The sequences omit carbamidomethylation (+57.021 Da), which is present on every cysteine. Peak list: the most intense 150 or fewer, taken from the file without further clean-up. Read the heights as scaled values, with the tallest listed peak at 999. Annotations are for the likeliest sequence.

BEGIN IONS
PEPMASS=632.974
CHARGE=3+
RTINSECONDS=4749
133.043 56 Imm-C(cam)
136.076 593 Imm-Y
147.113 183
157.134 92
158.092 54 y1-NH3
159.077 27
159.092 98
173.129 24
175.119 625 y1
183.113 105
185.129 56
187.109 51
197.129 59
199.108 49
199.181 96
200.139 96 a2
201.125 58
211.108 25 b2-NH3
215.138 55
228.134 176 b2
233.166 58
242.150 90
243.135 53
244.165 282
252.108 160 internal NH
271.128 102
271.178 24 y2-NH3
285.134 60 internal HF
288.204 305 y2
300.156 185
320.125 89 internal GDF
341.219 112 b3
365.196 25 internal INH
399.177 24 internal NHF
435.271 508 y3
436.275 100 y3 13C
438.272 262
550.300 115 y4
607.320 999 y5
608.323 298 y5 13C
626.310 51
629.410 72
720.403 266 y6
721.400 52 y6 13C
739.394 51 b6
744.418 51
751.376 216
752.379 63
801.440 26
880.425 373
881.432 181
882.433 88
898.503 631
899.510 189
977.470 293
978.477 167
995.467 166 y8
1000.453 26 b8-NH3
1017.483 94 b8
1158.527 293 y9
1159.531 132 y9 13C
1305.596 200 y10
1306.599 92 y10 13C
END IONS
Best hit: ININHFYDCLGDFIR (0.99)
Mods: only the fixed ones; Molecular formula: C86H125N23O24S; Bonds covered: 12 of 14; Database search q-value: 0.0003; Measured neutral mass: 1895.900 Da; Residues whose order the peaks leave open: I1-N2, N4-H5

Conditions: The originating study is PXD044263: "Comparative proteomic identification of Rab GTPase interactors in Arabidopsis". Taxonomy: Arabidopsis thaliana. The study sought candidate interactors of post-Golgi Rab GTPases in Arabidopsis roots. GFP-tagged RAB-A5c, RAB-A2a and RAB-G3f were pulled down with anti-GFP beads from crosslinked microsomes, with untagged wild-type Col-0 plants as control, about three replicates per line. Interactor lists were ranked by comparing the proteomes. The sample: strain: Col-0; material: roots; treatment: naphthyl acetic acid; dose: 5 µM; time: 3 days after treatment (17 days growth); medium: 0.3x Murashige and Skoog, 1% sucrose, liquid; extract: anti-GFP co-immunoprecipitation of crosslinked microsomes. The protease used was trypsin. The spectra were recorded on Q Exactive.